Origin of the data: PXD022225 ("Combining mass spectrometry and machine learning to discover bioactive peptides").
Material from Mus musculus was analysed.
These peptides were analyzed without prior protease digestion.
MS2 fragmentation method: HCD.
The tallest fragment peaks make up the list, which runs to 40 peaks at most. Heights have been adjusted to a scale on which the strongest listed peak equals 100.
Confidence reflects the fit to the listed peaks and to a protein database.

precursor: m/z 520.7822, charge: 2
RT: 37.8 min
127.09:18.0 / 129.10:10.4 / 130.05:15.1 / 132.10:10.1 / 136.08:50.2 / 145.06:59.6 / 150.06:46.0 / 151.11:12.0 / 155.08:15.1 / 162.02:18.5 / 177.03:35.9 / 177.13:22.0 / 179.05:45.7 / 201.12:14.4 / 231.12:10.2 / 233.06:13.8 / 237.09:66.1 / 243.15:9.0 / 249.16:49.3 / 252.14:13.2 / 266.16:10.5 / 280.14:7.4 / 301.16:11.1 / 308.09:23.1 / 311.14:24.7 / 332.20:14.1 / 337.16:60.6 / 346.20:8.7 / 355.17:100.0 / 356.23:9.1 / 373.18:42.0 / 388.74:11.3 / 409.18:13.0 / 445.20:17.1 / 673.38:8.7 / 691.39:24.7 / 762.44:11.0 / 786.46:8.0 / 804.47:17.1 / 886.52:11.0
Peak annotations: 150.06 is y1 +M; 237.09 is y2 +S; 266.16 is b2 +KH; 691.39 is b7; 346.20 is b7^2; 804.47 is b8 +L; 252.14 is b5-H2O^2; 673.38 is b7-H2O; 786.46 is b8-H2O
Putative peptide: KHTGPGLLSM (tentative); or KHTGPGILSM (tentative)
These differ only by I and L, which have the same mass.